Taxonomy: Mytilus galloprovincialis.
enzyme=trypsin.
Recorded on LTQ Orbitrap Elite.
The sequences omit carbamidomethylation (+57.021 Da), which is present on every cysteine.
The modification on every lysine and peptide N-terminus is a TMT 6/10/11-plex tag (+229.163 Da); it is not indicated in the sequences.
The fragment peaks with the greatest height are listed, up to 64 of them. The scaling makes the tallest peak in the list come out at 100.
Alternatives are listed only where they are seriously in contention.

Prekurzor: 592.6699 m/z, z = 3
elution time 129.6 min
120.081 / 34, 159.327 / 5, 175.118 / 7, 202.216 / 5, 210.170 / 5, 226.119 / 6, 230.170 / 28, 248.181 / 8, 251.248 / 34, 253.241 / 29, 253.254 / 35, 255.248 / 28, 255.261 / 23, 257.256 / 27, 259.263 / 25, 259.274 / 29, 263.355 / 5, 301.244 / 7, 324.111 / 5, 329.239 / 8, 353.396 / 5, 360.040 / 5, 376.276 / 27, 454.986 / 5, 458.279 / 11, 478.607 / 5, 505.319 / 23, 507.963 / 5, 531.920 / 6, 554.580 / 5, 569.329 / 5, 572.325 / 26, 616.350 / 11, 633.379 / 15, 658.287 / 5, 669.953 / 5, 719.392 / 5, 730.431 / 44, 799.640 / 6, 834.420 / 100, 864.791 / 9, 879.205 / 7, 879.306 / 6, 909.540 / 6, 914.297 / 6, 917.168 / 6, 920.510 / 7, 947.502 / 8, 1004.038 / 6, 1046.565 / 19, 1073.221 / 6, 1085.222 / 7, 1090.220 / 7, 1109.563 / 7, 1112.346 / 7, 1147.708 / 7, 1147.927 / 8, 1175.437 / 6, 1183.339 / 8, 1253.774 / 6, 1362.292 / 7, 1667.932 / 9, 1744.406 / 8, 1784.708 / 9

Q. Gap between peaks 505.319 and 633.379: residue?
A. The gap amounts to 128.060; the matching residue is glutamine (Q) at residue mass 128.059.

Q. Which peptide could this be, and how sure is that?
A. VENFDLVPQEK
Posterior probability: 99%
Alternative assignments: none found

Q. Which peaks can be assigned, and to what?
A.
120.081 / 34 imm. F, 159.327 / 5 unassigned, 175.118 / 7 unassigned, 202.216 / 5 unassigned, 210.170 / 5 unassigned, 226.119 / 6 unassigned, 230.170 / 28 intact tag, 248.181 / 8 unassigned, 251.248 / 34 unassigned, 253.241 / 29 unassigned, 253.254 / 35 unassigned, 255.248 / 28 unassigned, 255.261 / 23 unassigned, 257.256 / 27 unassigned, 259.263 / 25 unassigned, 259.274 / 29 unassigned, 263.355 / 5 unassigned, 301.244 / 7 a1, 324.111 / 5 unassigned, 329.239 / 8 b1, 353.396 / 5 unassigned, 360.040 / 5 unassigned, 376.276 / 27 y1, 454.986 / 5 unassigned, 458.279 / 11 b2, 478.607 / 5 unassigned, 505.319 / 23 y2, 507.963 / 5 unassigned, 531.920 / 6 unassigned, 554.580 / 5 unassigned, 569.329 / 5 unassigned, 572.325 / 26 b3, 616.350 / 11 y3-NH3, 633.379 / 15 y3, 658.287 / 5 unassigned, 669.953 / 5 unassigned, 719.392 / 5 b4, 730.431 / 44 y4, 799.640 / 6 unassigned, 834.420 / 100 b5, 864.791 / 9 unassigned, 879.205 / 7 unassigned, 879.306 / 6 unassigned, 909.540 / 6 unassigned, 914.297 / 6 unassigned, 917.168 / 6 unassigned, 920.510 / 7 unassigned, 947.502 / 8 b6, 1004.038 / 6 unassigned, 1046.565 / 19 b7, 1073.221 / 6 unassigned, 1085.222 / 7 unassigned, 1090.220 / 7 unassigned, 1109.563 / 7 unassigned, 1112.346 / 7 unassigned, 1147.708 / 7 unassigned, 1147.927 / 8 unassigned, 1175.437 / 6 unassigned, 1183.339 / 8 unassigned, 1253.774 / 6 unassigned, 1362.292 / 7 unassigned, 1667.932 / 9 unassigned, 1744.406 / 8 unassigned, 1784.708 / 9 unassigned

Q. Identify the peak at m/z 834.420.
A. That peak, m/z 834.420, is b5: the first 5 residues (VENFD), charge 1+.

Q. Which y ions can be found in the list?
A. y1, y2, y3 and y4.

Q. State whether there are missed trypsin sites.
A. Missed sites: 0.